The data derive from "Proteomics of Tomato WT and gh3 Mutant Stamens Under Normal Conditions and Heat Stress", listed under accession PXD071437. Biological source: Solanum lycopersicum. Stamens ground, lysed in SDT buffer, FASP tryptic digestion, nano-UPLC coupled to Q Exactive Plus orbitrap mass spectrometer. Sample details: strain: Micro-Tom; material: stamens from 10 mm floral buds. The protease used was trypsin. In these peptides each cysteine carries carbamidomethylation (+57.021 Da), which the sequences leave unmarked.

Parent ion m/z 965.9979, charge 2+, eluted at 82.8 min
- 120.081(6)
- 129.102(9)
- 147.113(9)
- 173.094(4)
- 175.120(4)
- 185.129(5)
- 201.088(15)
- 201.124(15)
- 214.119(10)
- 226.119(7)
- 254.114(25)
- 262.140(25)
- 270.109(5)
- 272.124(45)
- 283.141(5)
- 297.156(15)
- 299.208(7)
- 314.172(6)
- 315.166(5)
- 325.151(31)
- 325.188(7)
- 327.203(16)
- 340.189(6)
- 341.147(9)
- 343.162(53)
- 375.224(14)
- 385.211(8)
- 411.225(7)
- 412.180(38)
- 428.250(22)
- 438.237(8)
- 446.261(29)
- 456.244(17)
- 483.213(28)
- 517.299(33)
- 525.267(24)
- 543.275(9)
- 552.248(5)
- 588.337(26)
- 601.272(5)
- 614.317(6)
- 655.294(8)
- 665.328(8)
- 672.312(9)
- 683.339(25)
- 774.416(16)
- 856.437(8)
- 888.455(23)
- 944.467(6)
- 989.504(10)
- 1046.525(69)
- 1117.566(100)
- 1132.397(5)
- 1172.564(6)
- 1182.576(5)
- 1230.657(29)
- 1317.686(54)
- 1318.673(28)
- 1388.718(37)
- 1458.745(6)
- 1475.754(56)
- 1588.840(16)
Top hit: EAAALSASIAGTNWAAAIDK
How sure: confident, 99%
Mods: none | Calculated mass: 1929.9796 Da | Intensity explained: 78% | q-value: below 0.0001
Matched peaks: y(1) at 147.11, y(2) at 262.14, y(3) at 375.22, y(4) at 446.26, y(5) at 517.30, y(6) at 588.34, y(7) at 774.42, y(8) at 888.46, y(9) at 989.50, y(10) at 1046.53, y(11) at 1117.57, y(12) at 1230.66, y(13) at 1317.69, y(14) at 1388.72, y(15) at 1475.75, y(16) at 1588.84, b(2) at 201.09, b(3) at 272.12, b(4) at 343.16, b(5) at 456.24, b(6) at 543.28, b(7) at 614.32, y(1)-H2O at 129.10, y(4)-H2O at 428.25, b(3)-H2O at 254.11, b(4)-H2O at 325.15, b(5)-H2O at 438.24, b(6)-H2O at 525.27, b(8)-H2O at 683.34, a(2) at 173.09, a(4) at 315.17, internal-AL at 185.13, internal-LS at 201.12, internal-AAA at 214.12, internal-AAAL at 327.20